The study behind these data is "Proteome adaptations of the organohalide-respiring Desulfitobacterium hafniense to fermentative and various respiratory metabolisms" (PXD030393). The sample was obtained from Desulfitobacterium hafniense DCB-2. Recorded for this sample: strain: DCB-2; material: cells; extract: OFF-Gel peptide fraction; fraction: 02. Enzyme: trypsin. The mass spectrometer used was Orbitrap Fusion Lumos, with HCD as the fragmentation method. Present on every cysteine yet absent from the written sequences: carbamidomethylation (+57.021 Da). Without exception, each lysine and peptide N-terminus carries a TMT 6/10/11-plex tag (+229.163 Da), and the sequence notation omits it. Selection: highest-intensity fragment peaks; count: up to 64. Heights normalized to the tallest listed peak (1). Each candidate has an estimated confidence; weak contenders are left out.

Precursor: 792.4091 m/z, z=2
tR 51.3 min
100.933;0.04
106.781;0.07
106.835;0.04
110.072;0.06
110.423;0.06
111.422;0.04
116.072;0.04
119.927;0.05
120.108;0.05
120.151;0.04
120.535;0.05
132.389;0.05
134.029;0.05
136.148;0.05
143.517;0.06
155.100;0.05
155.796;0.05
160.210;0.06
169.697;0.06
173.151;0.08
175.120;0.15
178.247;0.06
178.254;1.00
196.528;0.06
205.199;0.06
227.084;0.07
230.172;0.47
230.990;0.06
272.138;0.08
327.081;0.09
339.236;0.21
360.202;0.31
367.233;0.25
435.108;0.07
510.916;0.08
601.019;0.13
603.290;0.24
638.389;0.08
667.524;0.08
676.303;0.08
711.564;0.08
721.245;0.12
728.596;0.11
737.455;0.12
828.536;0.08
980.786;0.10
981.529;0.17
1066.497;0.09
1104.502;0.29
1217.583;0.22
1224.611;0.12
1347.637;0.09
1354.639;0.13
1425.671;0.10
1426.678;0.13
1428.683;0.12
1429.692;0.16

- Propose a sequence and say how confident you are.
  1. HLSAVEDQDANR 99%

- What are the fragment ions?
  H immonium (110.072) | y1 (175.120) | tag ion (230.172) | y2-17 (272.138) | a1 (339.236) | y3 (360.202) | b1 (367.233) | y5 (603.290) | b4 (638.389) | b5 (737.455) | b7 (981.529) | y10 (1104.502) | y11 (1217.583) | b9 (1224.611)